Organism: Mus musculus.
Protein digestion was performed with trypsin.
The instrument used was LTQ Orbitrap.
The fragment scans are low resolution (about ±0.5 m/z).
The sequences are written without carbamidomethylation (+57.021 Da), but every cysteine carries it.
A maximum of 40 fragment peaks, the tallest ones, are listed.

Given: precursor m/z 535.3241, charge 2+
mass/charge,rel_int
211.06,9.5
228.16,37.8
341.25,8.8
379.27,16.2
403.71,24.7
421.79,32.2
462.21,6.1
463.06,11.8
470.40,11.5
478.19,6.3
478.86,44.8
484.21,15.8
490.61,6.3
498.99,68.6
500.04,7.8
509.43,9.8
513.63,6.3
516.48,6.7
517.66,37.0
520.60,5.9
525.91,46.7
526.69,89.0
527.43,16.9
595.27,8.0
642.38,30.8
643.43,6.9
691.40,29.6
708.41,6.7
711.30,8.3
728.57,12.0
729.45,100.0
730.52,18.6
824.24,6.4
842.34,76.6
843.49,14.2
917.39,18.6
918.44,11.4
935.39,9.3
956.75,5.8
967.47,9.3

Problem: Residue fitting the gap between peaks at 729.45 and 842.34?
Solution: Here the gap is 112.89, a match for leucine or isoleucine (L/I) with its residue mass of 113.08.

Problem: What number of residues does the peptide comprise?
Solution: 9 amino acid residues.

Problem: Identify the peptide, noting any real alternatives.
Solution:
1. LNLSTR(+6.02)PEK(+6.02) (99%)

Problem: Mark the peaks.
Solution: 379.27 y3+; 642.38 y5+; 729.45 y6+; 842.34 y7+; 421.79 y7++; 478.86 y8++; 228.16 b2+; 341.25 b3+; 691.40 b6+; 917.39 b8+; 211.06 b2-NH3+; 526.69 precursor-H2O++; 643.43 y5+ M+1; 730.52 y6+ M+1; 843.49 y7+ M+1; 918.44 b8+ M+1